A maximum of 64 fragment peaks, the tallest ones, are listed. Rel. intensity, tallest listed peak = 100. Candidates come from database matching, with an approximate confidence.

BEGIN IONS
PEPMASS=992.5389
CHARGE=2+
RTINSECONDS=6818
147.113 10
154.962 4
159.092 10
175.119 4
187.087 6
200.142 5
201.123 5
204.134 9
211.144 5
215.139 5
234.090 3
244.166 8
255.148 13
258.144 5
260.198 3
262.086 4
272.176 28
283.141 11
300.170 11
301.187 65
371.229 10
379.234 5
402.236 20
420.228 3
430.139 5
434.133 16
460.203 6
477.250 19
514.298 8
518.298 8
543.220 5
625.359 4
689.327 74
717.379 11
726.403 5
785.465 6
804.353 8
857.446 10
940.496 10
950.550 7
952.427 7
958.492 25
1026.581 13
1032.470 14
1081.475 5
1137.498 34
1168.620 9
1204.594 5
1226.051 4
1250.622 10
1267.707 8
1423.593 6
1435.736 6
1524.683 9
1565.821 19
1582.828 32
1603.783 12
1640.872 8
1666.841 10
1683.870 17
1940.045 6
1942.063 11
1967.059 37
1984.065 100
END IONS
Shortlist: no peptide assigned
Observed mass: 1983.063 Da

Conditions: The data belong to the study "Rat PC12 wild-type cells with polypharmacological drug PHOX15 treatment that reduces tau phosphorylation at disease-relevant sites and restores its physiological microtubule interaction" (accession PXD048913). Species of origin: Rattus norvegicus. Proteolytic enzyme: trypsin. Source instrument: Q Exactive.